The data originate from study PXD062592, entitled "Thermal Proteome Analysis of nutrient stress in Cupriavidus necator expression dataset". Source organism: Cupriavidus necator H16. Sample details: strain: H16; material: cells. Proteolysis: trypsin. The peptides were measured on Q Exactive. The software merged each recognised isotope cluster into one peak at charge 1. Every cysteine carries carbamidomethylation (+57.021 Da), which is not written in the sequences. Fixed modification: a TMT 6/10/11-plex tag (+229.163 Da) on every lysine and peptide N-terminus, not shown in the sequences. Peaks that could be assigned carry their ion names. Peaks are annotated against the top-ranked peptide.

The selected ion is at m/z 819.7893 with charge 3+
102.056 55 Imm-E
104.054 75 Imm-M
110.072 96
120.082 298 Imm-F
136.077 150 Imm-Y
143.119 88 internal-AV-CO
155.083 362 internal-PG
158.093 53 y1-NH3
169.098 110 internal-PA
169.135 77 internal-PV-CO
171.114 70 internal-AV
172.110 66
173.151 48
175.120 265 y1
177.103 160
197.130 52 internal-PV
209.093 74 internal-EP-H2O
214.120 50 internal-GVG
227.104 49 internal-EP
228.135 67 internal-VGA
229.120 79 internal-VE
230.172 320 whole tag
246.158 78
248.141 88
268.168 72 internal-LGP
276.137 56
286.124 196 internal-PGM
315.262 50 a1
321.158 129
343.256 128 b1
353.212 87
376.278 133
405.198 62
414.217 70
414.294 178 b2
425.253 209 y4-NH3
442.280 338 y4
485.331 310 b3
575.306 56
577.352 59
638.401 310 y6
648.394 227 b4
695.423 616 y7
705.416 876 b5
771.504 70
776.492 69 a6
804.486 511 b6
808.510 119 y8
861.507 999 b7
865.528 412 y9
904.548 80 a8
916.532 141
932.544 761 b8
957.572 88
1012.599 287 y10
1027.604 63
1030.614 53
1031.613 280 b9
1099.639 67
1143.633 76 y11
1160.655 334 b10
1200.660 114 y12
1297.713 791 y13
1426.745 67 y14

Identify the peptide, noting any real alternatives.
LAAYGVGAVEPGMFGLGPVPAVR (prob. 0.99)

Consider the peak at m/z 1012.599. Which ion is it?
You are looking at y10 at m/z 1012.599, which corresponds to the last 10 residues (FGLGPVPAVR), charge 1+.